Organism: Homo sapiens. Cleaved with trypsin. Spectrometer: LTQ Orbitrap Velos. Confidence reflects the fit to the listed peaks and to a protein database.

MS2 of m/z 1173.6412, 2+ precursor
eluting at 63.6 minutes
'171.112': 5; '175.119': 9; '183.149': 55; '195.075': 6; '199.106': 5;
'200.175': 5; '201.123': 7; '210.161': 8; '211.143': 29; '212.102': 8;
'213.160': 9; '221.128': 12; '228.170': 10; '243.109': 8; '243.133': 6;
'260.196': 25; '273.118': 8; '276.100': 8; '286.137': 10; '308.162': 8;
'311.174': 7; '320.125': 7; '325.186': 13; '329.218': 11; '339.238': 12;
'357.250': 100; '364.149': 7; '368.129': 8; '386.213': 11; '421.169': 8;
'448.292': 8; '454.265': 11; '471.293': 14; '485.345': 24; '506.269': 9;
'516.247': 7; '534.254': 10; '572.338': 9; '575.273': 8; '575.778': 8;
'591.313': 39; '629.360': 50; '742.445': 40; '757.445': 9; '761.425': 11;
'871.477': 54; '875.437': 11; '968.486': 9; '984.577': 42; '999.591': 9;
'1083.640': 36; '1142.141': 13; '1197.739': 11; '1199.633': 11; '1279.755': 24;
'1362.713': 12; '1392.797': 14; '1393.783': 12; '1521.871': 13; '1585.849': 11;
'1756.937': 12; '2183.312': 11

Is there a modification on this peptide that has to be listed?
Yes. What should be reported: deamidation on N5 and oxidation on M10.

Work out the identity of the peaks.
int(GL) = 171.112, a(2) = 200.175, int(VT) = 201.123, b(2)-H2O = 210.161, b(2)-NH3 = 211.143, int(NP) = 212.102, int(IV) = 213.160, b(2) = 228.170, int(NQ) = 243.109, int(IE) = 243.133, y(2) = 260.196, int(GTN) = 273.118, int(QM(ox)) = 276.100, int(N(deam)GL) = 286.137, int(FN(deam)G) = 320.125, int(NPL) = 325.186, b(3) = 329.218, y(3)-H2O = 339.238, y(3) = 357.250, int(TFN(deam)) = 364.149, int(TFN(deam)G) = 421.169, y(4)-NH3 = 454.265, y(4) = 471.293, y(5) = 572.338, b(10)^2+ = 575.778, b(5) = 591.313, y(6) = 629.360, y(7) = 742.445, b(7) = 761.425, y(8) = 871.477, y(9) = 984.577, y(10) = 1083.640, b(11)-CH4SO = 1199.633, y(12)-CH4SO = 1279.755, b(12) = 1362.713, y(14)-CH4SO = 1521.871, y(14) = 1585.849, b(16)-H2O = 1756.937

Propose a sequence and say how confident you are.
1) KVTFN(deam)GLNQM(ox)IVIELGTNPLK [98%]

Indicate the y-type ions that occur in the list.
y2, y3, y4, y5, y6, y7, y8, y9, y10 and y14.

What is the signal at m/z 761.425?
m/z 761.425: b(7), the first 7 residues (KVTFNGL), charge 1+.

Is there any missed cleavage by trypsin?
1, after K1.